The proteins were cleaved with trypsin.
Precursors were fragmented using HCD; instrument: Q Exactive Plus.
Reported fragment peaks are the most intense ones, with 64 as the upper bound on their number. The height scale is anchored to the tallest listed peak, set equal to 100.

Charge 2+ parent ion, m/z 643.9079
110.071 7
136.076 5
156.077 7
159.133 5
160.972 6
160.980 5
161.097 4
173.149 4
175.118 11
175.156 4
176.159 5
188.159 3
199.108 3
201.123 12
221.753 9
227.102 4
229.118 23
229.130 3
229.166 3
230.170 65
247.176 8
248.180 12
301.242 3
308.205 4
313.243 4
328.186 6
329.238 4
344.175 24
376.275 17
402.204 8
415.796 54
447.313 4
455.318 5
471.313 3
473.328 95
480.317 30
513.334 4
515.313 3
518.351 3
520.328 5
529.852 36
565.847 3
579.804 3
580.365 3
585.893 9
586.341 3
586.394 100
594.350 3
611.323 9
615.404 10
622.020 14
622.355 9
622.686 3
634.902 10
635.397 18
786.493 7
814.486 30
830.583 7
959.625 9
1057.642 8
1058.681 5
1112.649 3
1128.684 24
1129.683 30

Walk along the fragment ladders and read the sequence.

Precursor m/z 643.9079, charge 2+, neutral mass 1285.801 Da.

y series, C-terminal residue first, counted from water plus a proton (19.018):
y1 376.275: +357.257 = K(+229.16)
y2 473.328: +97.053 = P
y3 830.583: +357.255 = K(+229.16)
y4 959.625: +129.042 = E
Between the last y ion and the whole peptide (MH+): 327.18 = residues not identified by this step

b ladder, starting at 1.007 for a proton, read from the N-terminus:
b2 229.118: +228.111 = a gap that fits D + L/I, or E + V, or M + P (order open)
b3 328.186: +99.068 = V
b5 814.486: +486.300 = a gap that fits E + K(+229.16) (order open)
Gap from the last b ion to MH+ - H2O: 454.31 = a gap that fits K(+229.16) + P (order open)

These steps get as far as (228.111 Da)VEK[TMT6plex]PK[TMT6plex], leaving the gaps open.

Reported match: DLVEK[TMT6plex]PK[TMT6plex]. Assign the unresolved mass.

228.111 Da is DL, whose residues add up to 228.111.
The whole peptide comes to 1285.801 Da, against 1285.801 measured.

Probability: 99%
Annotated peaks: a2 201.12; b2 229.12; cleaved tag 230.17; b3 328.19; y1 376.28; y2-H2O 455.32; y4-H2O++ 471.31; y2 473.33; y4++ 480.32; y5++ 529.85; y6++ 586.39; prec-H2O++ 634.90; prec-NH3++ 635.40; a5 786.49; b5 814.49; y3 830.58; y4 959.63